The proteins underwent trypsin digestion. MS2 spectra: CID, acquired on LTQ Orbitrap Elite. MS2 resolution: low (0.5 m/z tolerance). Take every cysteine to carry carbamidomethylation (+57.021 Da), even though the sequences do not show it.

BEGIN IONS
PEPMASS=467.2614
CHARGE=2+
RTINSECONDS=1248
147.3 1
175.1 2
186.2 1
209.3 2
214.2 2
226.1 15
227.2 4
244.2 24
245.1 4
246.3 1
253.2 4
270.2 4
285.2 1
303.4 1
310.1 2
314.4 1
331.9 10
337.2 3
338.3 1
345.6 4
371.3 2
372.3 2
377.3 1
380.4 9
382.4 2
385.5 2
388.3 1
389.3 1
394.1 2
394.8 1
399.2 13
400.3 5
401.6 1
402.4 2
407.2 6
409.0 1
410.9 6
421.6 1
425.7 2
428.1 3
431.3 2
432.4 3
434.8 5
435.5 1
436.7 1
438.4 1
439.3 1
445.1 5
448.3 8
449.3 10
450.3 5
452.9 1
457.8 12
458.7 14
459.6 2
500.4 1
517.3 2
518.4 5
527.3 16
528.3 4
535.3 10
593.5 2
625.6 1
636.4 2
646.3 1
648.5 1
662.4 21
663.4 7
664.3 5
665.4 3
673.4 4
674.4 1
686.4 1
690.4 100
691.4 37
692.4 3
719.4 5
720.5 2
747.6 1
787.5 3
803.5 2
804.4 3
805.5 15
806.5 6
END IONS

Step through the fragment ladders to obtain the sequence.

Precursor record: m/z 467.2614 | charge 2+ | neutral mass 932.508 Da.

y ladder from the C-terminus, baseline water + proton = 19.018:
y2 244.2: +225.2 = tentatively K/Q + P, order unknown
y3 407.2: +163.0 = Y
y4 535.3: +128.1 = K/Q
From the last y ion to the intact peptide (MH+): 398.2 = a gap of unknown composition

b ladder as read from the N-terminus, with a proton (1.007) as the base:
b2 270.2: +269.2 = tentatively L/I + R, order unknown
b3 399.2: +129.0 = E
b4 527.3: +128.1 = K/Q
b5 690.4: +163.1 = Y
b6 787.5: +97.1 = P
Interval from the last b ion to the full peptide (MH+ less H2O): 128.0 = K/Q

What the steps support is <269.2>E(K/Q)YP(K/Q); they leave the rest open.

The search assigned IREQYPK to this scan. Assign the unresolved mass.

269.2 = IR (calculated 269.185)
Total: 932.508 Da calculated, 932.508 Da from the precursor.

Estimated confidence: 99%
Fragment ions: y2-H2O at 226.1 | y2 at 244.2 | b2-NH3 at 253.2 | b2 at 270.2 | b3-NH3 at 382.4 | b3 at 399.2 | b3 M+1 at 400.3 | y3 at 407.2 | y4-H2O at 517.3 | b4 at 527.3 | b4 M+1 at 528.3 | y4 at 535.3 | a5 at 662.4 | b5-NH3 at 673.4 | b5-NH3 M+1 at 674.4 | b5 at 690.4 | b5 M+1 at 691.4 | b6 at 787.5